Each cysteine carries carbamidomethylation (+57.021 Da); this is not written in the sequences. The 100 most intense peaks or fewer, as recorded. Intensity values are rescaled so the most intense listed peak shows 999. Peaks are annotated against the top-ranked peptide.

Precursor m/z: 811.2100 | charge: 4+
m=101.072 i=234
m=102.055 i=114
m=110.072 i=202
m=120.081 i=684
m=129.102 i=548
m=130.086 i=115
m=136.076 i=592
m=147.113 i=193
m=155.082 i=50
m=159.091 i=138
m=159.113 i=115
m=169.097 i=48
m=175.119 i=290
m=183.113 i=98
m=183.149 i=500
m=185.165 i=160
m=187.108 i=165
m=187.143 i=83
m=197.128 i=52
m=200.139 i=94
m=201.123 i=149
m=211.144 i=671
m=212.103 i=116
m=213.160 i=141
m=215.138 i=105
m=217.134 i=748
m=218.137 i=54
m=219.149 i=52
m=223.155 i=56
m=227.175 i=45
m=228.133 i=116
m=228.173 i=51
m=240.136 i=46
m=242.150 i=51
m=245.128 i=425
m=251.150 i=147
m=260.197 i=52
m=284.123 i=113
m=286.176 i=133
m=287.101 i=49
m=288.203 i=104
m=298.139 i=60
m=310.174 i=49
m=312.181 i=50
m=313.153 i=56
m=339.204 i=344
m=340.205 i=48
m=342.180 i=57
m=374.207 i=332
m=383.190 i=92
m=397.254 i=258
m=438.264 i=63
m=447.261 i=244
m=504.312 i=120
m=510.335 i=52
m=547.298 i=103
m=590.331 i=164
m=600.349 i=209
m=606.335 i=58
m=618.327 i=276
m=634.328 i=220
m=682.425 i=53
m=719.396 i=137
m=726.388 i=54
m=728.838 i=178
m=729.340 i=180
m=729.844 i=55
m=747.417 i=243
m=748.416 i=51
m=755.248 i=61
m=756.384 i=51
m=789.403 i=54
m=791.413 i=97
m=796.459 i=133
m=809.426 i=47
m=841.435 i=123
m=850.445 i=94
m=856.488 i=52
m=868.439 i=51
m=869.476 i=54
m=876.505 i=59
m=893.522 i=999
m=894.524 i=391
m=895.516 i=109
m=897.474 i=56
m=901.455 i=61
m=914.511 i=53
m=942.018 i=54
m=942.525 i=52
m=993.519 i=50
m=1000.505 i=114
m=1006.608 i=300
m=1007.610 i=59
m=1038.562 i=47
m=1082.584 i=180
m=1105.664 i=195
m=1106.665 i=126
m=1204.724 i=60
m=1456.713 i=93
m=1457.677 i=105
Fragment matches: 147.113 (y1) | 260.197 (y2) | 397.254 (y3) | 510.335 (y4) | 682.425 (y6) | 796.459 (y7) | 893.522 (y8) | 447.261 (y8++) | 1006.608 (y9) | 1105.664 (y10) | 1204.724 (y11) | 245.128 (b2) | 342.180 (b3) | 618.327 (b5) | 901.455 (b8) | 1000.505 (b9) | 850.445 (b15++) | 129.102 (y1-H2O) | 130.086 (y1-NH3) | 876.505 (y8-NH3) | 438.264 (y8-H2O++) | 791.413 (b14-NH3++) | 841.435 (b15-H2O++) | 217.134 (a2) | 590.331 (a5) | 155.082 (int(PG)) | 183.149 (int(PL-CO)) | 185.165 (int(VL-CO)) | 187.143 (int(IT-CO)) | 197.128 (int(IT-H2O)) | 200.139 (int(QV-CO)) | 211.144 (int(PL)) | 212.103 (int(PN)) | 213.160 (int(VL)) | 215.138 (int(IT)) | 223.155 (int(LH-CO)) | 228.133 (int(QV)) | 242.150 (int(LQ)) | 251.150 (int(LH)) | 284.123 (int(PGE)) | 286.176 (int(TAL)) | 339.204 (int(PLQ)) | 374.207 (int(PLY)) | 383.190 (int(PGEV)) | 634.328 (int(PNTALH)) | 101.072 (imm. Q) | 102.055 (imm. E) | 110.072 (imm. H) | 120.081 (imm. F) | 136.076 (imm. Y) | 218.137 (a2 isotope) | 340.205 (int(PLQ) isotope) | 894.524 (y8 isotope) | 1007.610 (y9 isotope) | 1106.665 (y10 isotope)
Sequence: PFPLYPGEVLEKDITPLQVVLPNTALHLK (0.99)
Molecular formula: C154H245N35O41; Mass error: -1.6 ppm; Explained intensity: 74%; Bonds covered: 16 of 28; Protein: Major vault protein (MVP, Q14764); Location: 96-124; Organism: Homo sapiens; Observed mass: 3240.811 Da; Order not fixed by the main ion series: P1-F2, L4-Y5, P6-E8, L10-T15, P16-Q18, T24-A25

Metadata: Origin (species): Homo sapiens. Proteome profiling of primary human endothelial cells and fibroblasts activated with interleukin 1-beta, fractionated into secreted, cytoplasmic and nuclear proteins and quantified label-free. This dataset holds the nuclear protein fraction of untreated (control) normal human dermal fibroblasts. Sample conditions: material: primary fibroblasts; treatment: untreated control; extract: nuclear protein fraction; method: LC-MS/MS Q Exactive, data-dependent, label-free. Peptides were fragmented with HCD.